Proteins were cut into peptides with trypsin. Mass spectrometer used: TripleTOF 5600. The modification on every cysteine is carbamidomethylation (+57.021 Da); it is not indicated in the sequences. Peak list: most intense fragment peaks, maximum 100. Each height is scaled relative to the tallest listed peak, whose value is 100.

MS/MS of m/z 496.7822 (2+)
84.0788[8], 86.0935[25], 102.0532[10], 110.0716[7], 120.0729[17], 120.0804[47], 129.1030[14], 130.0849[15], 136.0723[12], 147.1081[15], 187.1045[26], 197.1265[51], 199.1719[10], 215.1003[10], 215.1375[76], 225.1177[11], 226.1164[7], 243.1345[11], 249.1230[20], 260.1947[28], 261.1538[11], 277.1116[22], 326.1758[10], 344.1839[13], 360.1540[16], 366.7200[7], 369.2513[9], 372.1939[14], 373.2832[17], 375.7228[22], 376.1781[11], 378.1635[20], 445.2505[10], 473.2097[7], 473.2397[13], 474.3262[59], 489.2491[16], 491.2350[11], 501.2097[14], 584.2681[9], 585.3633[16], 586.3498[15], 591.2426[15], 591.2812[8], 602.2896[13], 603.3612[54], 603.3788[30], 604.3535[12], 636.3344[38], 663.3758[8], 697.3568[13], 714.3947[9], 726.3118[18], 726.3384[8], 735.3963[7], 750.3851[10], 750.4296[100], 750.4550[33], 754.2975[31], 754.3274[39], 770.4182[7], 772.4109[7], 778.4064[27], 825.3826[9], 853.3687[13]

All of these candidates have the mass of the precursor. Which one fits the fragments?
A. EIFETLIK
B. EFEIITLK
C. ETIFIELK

It is A, EIFETLIK.

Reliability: 99%
Annotated peaks: L/I immonium 86.0935, a1 102.0532, F immonium 120.0804, y1-H2O 129.1030, y1-NH3 130.0849, a2 215.1375, b2 243.1345, y2 260.1947, int(ETL) 344.1839, int(FET-H2O) 360.1540, y6-H2O(2+) 366.7200, b3-H2O 372.1939, y3 373.2832, y6(2+) 375.7228, int(FET) 378.1635, y4 474.3262, y5-H2O 585.3633, y5-NH3 586.3498, b5-H2O 602.2896, y5 603.3788, y6 750.4296